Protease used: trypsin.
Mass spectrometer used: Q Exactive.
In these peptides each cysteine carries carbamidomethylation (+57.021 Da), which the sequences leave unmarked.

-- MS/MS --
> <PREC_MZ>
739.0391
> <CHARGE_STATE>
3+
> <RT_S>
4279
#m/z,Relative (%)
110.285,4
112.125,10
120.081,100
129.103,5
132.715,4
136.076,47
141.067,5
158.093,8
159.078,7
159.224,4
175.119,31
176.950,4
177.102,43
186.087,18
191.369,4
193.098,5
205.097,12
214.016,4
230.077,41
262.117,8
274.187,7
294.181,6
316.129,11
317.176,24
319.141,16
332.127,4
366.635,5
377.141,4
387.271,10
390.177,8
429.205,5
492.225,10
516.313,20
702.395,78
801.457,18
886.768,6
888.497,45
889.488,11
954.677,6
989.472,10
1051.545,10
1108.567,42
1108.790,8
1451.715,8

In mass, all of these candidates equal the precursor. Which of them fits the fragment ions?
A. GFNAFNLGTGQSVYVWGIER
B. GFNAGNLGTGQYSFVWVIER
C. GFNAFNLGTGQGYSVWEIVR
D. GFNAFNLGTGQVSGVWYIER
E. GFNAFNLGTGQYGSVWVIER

Candidate C.

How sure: high
Marked peaks: 120.081 is imm F | 136.076 is imm Y | 141.067 is int(GT-H2O) | 158.093 is y1-NH3 | 159.078 is int(GT) | 175.119 is y1 | 177.102 is a2 | 186.087 is int(NA) | 205.097 is b2 | 262.117 is int(FN) | 274.187 is y2 | 316.129 is int(WE) | 319.141 is b3 | 387.271 is y3 | 390.177 is b4 | 516.313 is y4 | 702.395 is y5 | 801.457 is y6 | 888.497 is y7 | 1051.545 is y8 | 1108.567 is y9 | 1451.715 is y13